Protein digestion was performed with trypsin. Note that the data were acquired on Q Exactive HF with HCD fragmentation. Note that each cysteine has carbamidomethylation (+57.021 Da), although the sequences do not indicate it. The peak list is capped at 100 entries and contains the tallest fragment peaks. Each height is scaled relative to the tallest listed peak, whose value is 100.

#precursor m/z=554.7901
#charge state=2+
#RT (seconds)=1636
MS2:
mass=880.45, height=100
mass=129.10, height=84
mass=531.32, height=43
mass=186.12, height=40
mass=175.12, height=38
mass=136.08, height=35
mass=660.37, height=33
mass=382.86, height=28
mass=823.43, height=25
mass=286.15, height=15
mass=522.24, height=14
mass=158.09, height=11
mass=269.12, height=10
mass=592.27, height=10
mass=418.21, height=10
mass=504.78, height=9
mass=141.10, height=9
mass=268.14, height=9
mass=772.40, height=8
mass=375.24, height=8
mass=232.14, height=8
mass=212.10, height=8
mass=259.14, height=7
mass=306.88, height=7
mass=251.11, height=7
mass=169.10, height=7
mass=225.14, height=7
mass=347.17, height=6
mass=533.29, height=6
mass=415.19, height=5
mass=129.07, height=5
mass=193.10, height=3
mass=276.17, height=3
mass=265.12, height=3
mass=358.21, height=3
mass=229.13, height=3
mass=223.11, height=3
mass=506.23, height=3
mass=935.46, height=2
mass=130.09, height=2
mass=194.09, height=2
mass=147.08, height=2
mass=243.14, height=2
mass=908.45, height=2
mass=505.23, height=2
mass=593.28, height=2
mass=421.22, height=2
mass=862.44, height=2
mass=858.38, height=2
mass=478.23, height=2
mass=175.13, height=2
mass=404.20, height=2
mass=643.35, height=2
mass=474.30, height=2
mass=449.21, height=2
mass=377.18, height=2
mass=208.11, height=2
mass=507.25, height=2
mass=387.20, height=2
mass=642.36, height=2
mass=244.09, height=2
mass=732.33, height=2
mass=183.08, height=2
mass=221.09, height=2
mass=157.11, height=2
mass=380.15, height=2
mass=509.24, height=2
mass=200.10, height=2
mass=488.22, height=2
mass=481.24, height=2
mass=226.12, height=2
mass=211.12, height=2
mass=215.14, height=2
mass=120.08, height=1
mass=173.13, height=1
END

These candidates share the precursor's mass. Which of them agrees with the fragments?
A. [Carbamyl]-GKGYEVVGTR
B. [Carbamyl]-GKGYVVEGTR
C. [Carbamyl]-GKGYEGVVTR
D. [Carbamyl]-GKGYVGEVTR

Best fit: C

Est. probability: 90%
Annotation:
| m/z | ion |
|---|---|
| 136.08 | imm(Y) |
| 157.11 | y1-H2O |
| 158.09 | y1-NH3 |
| 175.12 | y1 |
| 186.12 | internal-KG |
| 193.10 | internal-GY-CO |
| 211.12 | b2-H2O |
| 212.10 | b2-NH3 |
| 221.09 | internal-GY |
| 229.13 | b2 |
| 259.14 | y2-NH3 |
| 268.14 | b3-H2O |
| 269.12 | b3-NH3 |
| 276.17 | y2 |
| 286.15 | b3 |
| 358.21 | y3-NH3 |
| 375.24 | y3 |
| 421.22 | a4 |
| 449.21 | b4 |
| 474.30 | y4 |
| 478.23 | internal-KGYE |
| 504.78 | y9²⁺ |
| 531.32 | y5 |
| 642.36 | y6-H2O |
| 643.35 | y6-NH3 |
| 660.37 | y6 |
| 823.43 | y7 |
| 862.44 | y8-H2O |
| 880.45 | y8 |